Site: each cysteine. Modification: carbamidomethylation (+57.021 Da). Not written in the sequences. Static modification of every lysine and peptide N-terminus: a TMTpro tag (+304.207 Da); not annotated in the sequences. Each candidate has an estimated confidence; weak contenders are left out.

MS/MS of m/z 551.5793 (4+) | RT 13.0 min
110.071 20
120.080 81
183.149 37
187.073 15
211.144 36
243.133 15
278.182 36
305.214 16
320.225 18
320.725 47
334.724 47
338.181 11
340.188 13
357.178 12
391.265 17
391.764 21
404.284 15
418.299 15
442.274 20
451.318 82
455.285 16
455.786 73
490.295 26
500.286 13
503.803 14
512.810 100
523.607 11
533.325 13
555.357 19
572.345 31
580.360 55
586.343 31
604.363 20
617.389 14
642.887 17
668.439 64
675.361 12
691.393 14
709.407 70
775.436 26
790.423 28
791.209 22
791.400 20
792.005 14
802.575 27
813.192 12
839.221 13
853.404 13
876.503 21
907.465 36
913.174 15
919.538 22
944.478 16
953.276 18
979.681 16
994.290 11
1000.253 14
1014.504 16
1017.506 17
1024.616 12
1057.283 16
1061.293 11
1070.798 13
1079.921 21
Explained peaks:
451.318	y1 +K
580.360	y2 +E
709.407	y3 +E
919.538	y5 +PL
442.274	b1 +H
555.357	b2 +L
278.182	b2++
668.439	b3 +I
334.724	b3++
391.265	b4++ +I
455.786	b5++ +E
1024.616	b6 +N
512.810	b6++
586.343	b7++ +F
642.887	b8++ +I
691.393	y3-H2O
503.803	b6-H2O++
183.149	int IP-CO
211.144	int IP
243.133	int IE
340.188	int PLE
357.178	int IEN
110.071	imm H
120.080	imm F
305.214	cleaved tag
Matches: {"HLIIENFIPLEEK": "almost certain, 99%"}
Mods: only the fixed ones
Mass error: -1.3 ppm
Intensity explained: 56%
Cleavages seen: 11 of 12
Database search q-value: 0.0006
Organism: Homo sapiens

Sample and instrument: Sample from Homo sapiens. Recorded for this sample: run type: fraction series; material: spinal cord tissue; extract: high-pH reversed-phase peptide fraction; fraction: 06. The enzyme used for digestion was trypsin. The peptide ions were fragmented by HCD; the mass spectrometer was Orbitrap Astral.